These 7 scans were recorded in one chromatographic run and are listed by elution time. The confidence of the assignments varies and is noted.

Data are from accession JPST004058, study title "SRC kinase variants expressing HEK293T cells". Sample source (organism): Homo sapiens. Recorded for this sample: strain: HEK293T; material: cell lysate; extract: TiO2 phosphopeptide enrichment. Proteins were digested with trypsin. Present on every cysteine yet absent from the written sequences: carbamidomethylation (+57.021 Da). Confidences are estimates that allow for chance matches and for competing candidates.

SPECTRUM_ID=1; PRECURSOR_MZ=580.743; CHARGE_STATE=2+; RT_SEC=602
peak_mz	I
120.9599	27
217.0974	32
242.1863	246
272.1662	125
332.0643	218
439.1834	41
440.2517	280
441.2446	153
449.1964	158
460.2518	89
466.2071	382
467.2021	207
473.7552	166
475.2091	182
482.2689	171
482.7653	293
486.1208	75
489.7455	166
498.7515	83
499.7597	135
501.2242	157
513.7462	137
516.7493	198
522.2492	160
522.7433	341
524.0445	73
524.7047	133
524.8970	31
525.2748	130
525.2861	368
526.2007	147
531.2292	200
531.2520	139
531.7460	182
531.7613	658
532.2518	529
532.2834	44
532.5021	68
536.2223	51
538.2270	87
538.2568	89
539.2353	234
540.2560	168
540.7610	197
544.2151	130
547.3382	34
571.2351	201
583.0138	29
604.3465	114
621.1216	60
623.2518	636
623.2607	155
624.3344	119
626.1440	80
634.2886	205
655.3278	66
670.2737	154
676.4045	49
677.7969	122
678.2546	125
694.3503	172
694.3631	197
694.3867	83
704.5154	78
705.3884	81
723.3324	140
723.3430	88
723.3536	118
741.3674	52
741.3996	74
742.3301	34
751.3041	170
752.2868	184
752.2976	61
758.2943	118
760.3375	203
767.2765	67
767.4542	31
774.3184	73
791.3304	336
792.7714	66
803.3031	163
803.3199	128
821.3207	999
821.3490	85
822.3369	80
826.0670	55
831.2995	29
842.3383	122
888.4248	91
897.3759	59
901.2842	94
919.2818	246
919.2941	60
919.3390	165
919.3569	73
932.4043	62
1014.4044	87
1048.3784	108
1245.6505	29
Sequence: IKS[Phospho]EPSS[Phospho]PR
Estimated confidence: 98%
Monoisotopic mass: 1159.4676 Da; Species: Homo sapiens; Observed mass: 1159.471 Da
Assignments: 242.1863 (b2), 440.2517 (b4-H3PO4), 475.2091 (y8-H3PO4++), 525.2748 (y5-H3PO4), 526.2007 (y4), 538.2270 (b4), 623.2518 (y5), 624.3344 (b6-H3PO4), 752.2976 (y6), 791.3304 (b7-H3PO4), 821.3207 (y7-H3PO4), 901.2842 (y7-H2O), 919.2941 (y7)

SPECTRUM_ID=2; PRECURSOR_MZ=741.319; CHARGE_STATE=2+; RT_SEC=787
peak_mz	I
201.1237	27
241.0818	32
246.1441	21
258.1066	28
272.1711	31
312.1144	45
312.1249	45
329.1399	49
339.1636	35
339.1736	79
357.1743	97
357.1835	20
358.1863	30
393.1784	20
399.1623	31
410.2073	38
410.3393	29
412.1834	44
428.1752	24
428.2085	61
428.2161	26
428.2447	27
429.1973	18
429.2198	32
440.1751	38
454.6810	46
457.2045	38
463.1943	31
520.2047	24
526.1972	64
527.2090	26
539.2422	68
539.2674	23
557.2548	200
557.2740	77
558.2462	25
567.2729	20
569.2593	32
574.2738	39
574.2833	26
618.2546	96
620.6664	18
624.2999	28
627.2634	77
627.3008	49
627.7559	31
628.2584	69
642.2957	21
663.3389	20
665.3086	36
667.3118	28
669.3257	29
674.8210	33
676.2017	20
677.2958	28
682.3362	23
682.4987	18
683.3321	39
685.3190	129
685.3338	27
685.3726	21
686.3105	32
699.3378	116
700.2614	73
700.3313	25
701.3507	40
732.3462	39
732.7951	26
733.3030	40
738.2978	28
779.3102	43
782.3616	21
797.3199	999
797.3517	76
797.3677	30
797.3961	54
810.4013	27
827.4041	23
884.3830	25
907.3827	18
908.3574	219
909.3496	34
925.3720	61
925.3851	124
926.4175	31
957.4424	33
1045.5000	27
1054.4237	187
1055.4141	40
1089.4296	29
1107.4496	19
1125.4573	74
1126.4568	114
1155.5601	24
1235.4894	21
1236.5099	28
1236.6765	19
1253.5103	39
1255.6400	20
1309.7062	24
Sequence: EVQAEQPSSSS[Phospho]PR
Estimated confidence: 70%
Not ruled out: EVQAEQPSSS[Phospho]SPR, 20%
Species: Homo sapiens; Observed mass: 1480.623 Da
Assignments, taking the likeliest candidate: 201.1237 (a2), 258.1066 (int. EQ), 272.1711 (y2), 339.1636 (b3-H2O), 357.1743 (b3), 399.1623 (y7++), 410.2073 (b4-H2O), 428.2161 (b4), 454.6810 (y8-NH3++), 457.2045 (int. QAEQ), 463.1943 (y8++), 526.1972 (y4), 539.2422 (b5-H2O), 557.2548 (b5), 618.2546 (y11-H2O++), 627.2634 (y11++), 667.3118 (b6-H2O), 685.3190 (b6), 699.3378 (y7-H3PO4), 700.2614 (y6), 732.7951 (parent-NH3++), 733.3030 (parent-NH3++ iso1), 779.3102 (y7-H2O), 782.3616 (b7), 797.3199 (y7), 827.4041 (y8-H3PO4), 907.3827 (y8-H2O), 908.3574 (y8-NH3), 925.3720 (y8), 1054.4237 (y9), 1107.4496 (y10-H2O), 1125.4573 (y10), 1155.5601 (y11-H3PO4), 1235.4894 (y11-H2O), 1236.5099 (y11-NH3), 1253.5103 (y11)

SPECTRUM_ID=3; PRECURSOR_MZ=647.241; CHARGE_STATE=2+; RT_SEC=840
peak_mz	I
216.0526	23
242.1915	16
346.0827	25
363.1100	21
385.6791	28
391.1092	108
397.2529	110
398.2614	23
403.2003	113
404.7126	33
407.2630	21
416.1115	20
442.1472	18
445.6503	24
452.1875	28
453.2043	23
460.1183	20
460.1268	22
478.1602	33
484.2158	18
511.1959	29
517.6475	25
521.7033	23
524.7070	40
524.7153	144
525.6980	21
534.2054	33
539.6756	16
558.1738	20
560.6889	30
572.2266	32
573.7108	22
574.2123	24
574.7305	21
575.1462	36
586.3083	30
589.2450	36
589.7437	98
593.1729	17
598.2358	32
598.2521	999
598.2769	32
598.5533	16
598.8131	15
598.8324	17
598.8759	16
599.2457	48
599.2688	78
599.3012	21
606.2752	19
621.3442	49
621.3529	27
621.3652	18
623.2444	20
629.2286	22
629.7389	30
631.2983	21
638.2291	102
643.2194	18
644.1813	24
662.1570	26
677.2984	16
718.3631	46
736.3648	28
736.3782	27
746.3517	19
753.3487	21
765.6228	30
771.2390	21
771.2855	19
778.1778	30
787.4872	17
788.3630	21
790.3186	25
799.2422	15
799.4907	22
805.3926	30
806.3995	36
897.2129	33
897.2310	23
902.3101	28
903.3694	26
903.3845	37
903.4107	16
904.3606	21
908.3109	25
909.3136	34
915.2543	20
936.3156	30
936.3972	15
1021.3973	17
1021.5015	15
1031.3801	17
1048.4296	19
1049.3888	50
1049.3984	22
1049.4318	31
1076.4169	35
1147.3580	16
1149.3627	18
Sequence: FY[Phospho]S[Phospho]DSHHLK
Estimated confidence: 99%
Monoisotopic mass: 1292.4628 Da; Species: Homo sapiens; Observed mass: 1292.467 Da
Assignments: 363.1100 (a2), 391.1092 (b2), 397.2529 (y3), 403.2003 (y7-H3PO4++), 452.1875 (y7++), 460.1268 (b3-H3PO4), 517.6475 (b7++), 524.7153 (y8-H3PO4++), 573.7108 (y8++), 574.2123 (y8++ iso1), 575.1462 (b4-H3PO4), 598.2521 (parent-H3PO4++), 621.3442 (y5), 638.2291 (parent-H2O++), 718.3631 (y6-H2O), 736.3782 (y6), 799.2422 (b6-H3PO4), 805.3926 (y7-H3PO4), 897.2129 (b6), 903.3694 (y7), 936.3156 (b7-H3PO4), 1048.4296 (y8-H3PO4), 1049.3888 (b8-H3PO4), 1147.3580 (b8)

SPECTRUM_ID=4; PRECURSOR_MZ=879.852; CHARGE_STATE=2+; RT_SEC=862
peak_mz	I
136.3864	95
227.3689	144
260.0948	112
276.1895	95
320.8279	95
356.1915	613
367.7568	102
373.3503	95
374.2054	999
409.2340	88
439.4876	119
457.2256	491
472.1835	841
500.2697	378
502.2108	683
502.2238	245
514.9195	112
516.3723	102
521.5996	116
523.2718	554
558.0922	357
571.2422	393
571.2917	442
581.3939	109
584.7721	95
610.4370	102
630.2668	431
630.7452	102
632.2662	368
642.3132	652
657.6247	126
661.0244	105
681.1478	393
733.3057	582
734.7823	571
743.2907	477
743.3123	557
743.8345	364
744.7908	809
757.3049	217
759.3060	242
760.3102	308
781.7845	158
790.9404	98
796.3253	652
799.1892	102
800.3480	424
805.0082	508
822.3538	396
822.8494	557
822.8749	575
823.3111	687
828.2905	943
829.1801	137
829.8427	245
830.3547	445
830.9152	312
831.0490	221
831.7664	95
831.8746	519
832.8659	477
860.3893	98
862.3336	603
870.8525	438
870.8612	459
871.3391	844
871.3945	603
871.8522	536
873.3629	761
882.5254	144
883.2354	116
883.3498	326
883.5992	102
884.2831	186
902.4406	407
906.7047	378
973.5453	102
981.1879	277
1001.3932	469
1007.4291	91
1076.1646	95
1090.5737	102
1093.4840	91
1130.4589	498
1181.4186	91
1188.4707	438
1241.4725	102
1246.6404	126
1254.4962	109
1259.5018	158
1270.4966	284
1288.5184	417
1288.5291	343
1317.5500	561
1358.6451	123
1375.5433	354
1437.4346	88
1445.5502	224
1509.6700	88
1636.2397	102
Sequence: LCNNQEENDAVSS[Phospho]AK
Estimated confidence: 75%
Not ruled out: LCNNQEENDAVS[Phospho]SAK, 20%
Species: Homo sapiens; Observed mass: 1757.689 Da
Assignments, taking the likeliest candidate: 374.2054 (y4-H3PO4), 472.1835 (y4), 502.2108 (b4), 571.2422 (y5), 630.2668 (b5), 734.7823 (y13-NH3++), 743.2907 (y13++), 757.3049 (y7), 759.3060 (b6), 823.3111 (y14++), 870.8525 (parent-H2O++), 871.3391 (y8), 1188.4707 (b10), 1270.4966 (b11-NH3)

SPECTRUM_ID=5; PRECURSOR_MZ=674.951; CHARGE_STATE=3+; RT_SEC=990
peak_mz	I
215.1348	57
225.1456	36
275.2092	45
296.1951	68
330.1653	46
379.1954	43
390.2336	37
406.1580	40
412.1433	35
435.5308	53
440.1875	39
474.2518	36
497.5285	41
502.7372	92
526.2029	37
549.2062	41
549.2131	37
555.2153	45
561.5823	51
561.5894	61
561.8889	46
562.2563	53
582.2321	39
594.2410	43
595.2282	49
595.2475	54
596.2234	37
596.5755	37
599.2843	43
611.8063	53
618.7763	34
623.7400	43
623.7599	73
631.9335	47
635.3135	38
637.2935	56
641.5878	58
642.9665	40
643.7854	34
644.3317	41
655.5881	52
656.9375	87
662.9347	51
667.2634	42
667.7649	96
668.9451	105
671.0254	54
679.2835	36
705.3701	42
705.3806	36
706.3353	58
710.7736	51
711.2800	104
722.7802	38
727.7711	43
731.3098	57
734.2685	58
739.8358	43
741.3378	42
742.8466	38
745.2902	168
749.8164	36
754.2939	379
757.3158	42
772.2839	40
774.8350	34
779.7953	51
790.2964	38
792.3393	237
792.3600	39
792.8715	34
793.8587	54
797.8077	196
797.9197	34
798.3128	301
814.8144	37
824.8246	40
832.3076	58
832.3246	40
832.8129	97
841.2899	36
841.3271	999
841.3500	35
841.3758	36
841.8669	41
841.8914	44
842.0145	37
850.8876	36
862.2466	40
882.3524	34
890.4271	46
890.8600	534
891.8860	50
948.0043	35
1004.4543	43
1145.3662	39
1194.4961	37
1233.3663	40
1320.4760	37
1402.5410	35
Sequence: ELVSSSSSGSDS[Phospho]DSEVDKK
Estimated confidence: 70%
Not ruled out: ELVSSSSSGS[Phospho]DSDSEVDKK, 15%; ELVSSSSSGSDSDS[Phospho]EVDKK, 10%
Species: Homo sapiens; Observed mass: 2021.831 Da
Assignments, taking the likeliest candidate: 215.1348 (a2), 275.2092 (y2), 390.2336 (y3), 502.7372 (y9-H3PO4++), 594.2410 (y17+++), 595.2282 (y10++), 623.7400 (y11++), 631.9335 (y18+++), 667.2634 (y12++), 668.9451 (parent-H2O+++), 705.3806 (y6), 710.7736 (y13++), 745.2902 (y14-H2O++), 754.2939 (y14++), 792.3393 (y16-H3PO4++), 797.8077 (y15++), 798.3128 (y15++ iso1), 832.3246 (y16-H2O++), 832.8129 (y16-NH3++), 841.3271 (y16++), 841.8669 (y17-H3PO4++), 882.3524 (y17-NH3++), 890.8600 (y17++), 1004.4543 (y9-H3PO4), 1402.5410 (y13-H2O)

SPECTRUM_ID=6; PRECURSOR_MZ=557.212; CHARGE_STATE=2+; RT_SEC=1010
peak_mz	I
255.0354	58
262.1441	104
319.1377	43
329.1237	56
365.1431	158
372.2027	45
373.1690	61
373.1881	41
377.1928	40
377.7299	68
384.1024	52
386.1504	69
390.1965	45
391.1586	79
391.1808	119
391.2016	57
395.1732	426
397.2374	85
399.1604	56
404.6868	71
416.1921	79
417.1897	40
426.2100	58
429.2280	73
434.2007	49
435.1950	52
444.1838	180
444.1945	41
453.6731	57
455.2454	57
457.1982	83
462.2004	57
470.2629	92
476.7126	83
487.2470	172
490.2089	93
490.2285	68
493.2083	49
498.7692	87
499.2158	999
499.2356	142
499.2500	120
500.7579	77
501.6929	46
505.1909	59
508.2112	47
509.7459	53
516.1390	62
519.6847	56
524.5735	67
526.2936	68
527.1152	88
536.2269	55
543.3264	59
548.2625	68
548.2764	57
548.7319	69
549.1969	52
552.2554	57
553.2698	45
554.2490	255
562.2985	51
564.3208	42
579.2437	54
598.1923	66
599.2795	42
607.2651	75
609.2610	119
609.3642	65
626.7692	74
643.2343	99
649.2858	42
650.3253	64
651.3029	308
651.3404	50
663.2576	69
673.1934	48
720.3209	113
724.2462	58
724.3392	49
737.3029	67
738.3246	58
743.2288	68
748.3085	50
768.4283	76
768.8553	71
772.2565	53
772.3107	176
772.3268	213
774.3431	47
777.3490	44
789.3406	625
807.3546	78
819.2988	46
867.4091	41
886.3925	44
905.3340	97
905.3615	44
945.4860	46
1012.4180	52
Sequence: [Gln->pyro-Glu]-QPSS[Phospho]PYEDK
Estimated confidence: 65%
Not ruled out: [Gln->pyro-Glu]-QPS[Phospho]SPYEDK, 35%
Species: Homo sapiens; Observed mass: 1112.409 Da
Assignments, taking the likeliest candidate: 262.1441 (y2), 365.1431 (b4-H3PO4), 373.1690 (y3-H2O), 391.1808 (y3), 462.2004 (b5-H3PO4), 501.6929 (y8++), 536.2269 (y4-H2O), 554.2490 (y4), 651.3029 (y5), 720.3209 (y6-H3PO4), 807.3546 (y7-H3PO4), 905.3340 (y7)

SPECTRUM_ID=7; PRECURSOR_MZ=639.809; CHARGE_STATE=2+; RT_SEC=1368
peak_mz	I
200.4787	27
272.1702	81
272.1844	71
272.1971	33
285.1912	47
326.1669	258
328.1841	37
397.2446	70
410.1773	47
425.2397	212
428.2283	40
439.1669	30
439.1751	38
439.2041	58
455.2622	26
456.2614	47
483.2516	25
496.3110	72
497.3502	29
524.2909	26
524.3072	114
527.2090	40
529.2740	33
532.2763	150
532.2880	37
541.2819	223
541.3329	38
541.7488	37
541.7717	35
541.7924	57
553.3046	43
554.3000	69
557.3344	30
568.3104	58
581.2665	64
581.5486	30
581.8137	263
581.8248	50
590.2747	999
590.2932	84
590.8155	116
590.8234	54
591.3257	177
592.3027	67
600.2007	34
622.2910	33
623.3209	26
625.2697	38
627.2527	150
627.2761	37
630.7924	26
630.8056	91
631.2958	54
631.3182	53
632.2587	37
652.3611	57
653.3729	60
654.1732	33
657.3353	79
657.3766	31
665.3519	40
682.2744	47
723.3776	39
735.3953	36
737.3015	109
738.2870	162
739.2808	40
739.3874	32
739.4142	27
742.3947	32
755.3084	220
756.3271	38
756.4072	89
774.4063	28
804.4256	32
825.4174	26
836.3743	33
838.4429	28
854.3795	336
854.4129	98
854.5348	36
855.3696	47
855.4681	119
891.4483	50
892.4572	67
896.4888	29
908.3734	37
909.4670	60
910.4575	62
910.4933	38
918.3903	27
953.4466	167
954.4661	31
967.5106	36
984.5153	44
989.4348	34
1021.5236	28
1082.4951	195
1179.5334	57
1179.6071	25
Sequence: VPEVVQTSS[Phospho]PR
Estimated confidence: 95%
Monoisotopic mass: 1277.6017 Da; Species: Homo sapiens; Observed mass: 1277.603 Da
Assignments: 272.1702 (y2), 326.1669 (b3), 328.1841 (int. EVV), 397.2446 (a4), 425.2397 (b4), 428.2283 (y4-H3PO4), 439.1669 (y3), 496.3110 (a5), 524.3072 (b5), 529.2740 (y5-H3PO4), 541.2819 (y10-H3PO4++), 541.7488 (y9++), 581.2665 (y10-H2O++), 590.2747 (y10++), 590.8234 (parent-H3PO4++), 627.2527 (y5), 630.8056 (parent-H2O++), 631.2958 (parent-NH3++), 652.3611 (b6), 657.3353 (y6-H3PO4), 735.3953 (b7-H2O), 737.3015 (y6-H2O), 738.2870 (y6-NH3), 755.3084 (y6), 756.4072 (y7-H3PO4), 836.3743 (y7-H2O), 854.3795 (y7), 855.4681 (y8-H3PO4), 909.4670 (b9-H3PO4), 953.4466 (y8), 984.5153 (y9-H3PO4), 989.4348 (b9-H2O), 1082.4951 (y9), 1179.5334 (y10)